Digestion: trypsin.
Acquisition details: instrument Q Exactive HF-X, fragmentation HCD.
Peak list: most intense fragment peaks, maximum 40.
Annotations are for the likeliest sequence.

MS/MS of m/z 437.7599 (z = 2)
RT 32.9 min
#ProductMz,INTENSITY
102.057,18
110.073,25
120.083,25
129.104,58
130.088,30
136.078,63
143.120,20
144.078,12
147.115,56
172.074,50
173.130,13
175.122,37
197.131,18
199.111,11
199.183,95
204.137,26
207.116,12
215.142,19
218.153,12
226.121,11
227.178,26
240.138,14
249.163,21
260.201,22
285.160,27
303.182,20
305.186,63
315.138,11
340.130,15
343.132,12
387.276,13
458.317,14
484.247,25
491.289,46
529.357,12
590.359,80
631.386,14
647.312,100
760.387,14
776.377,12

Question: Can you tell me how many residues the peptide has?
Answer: It contains 9 residues.

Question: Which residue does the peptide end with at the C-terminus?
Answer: Lysine, written K.

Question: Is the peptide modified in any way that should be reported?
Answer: None.

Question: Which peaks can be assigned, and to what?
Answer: 147.12 [y1], 218.15 [y2], 305.19 [y3], 491.29 [y5], 590.36 [y6], 172.07 [b2], 285.16 [b3], 129.10 [y1-H2O], 130.09 [y1-NH3], 144.08 [a2]

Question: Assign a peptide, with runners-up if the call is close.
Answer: NGIVSVSAK
Confidence: confident, 99%

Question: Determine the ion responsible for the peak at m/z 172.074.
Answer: m/z 172.074 is due to b2, that is, the first 2 residues (NG), charge 1+.

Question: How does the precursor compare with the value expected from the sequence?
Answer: Computed m/z 437.7533, giving +15.2 ppm error.

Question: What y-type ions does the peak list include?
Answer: y1, y2, y3, y5 and y6.